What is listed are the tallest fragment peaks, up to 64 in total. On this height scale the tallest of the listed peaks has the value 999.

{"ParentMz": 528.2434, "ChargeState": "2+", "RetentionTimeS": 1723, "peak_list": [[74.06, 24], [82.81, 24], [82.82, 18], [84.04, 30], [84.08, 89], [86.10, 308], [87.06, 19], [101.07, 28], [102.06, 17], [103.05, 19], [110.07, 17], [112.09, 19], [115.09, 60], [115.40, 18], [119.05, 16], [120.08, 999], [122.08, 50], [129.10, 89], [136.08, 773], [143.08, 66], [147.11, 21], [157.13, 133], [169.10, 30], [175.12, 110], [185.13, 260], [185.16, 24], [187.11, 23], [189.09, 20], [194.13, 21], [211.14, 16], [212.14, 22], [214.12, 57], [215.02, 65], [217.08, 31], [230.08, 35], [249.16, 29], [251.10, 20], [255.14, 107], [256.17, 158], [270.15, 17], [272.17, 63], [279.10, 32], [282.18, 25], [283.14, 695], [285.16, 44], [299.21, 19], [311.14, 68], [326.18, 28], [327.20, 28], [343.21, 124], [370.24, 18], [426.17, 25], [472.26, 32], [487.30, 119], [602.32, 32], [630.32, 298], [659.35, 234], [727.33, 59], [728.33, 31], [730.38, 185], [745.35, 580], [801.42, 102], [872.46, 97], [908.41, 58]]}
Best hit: FYDTGEAPR (almost certain)
PTMs: none
Elemental formula: C47H66N12O16
Precursor mass error: +0.3 ppm
Matched intensity: 62%
Bonds covered: 7 of 8
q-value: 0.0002
Protein match: Nucleolar protein 56 (PANT1444_LOCUS14298, A0A7S0EYM4)
Position in protein: 420-428
Observed mass: 1054.472 Da
Matched peaks: y1 = 175.12, y2 = 272.17, y3 = 343.21, y4 = 472.26, y6 = 630.32, y7 = 745.35, y8 = 908.41, b2 = 311.14, b3 = 426.17, y2-NH3 = 255.14, y3-NH3 = 326.18, y7-H2O = 727.33, y7-NH3 = 728.33, a2 = 283.14, int AP = 169.10, int DT-CO = 189.09, int DT = 217.08, int YD-CO = 251.10, int YD = 279.10, imm(T) = 74.06, imm(E-H2O) = 84.04, imm(E) = 102.06, imm(R-NH3) = 112.09, imm(F) = 120.08, imm(Y) = 136.08
Likely interfering peptide: LAAAAGDGALAR, charge 2, m/z 528.79; its peaks: b2 = 185.13, b3 = 256.17, b4 = 327.20, y5 = 487.30, y6 = 602.32, y7 = 659.35, y8 = 730.38, y9 = 801.42, y10 = 872.46

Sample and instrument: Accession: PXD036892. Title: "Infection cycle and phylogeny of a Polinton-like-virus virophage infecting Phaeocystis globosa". Recorded for this sample: method: Q Exactive HF. Proteolysis was carried out with trypsin. Fragmentation method: HCD.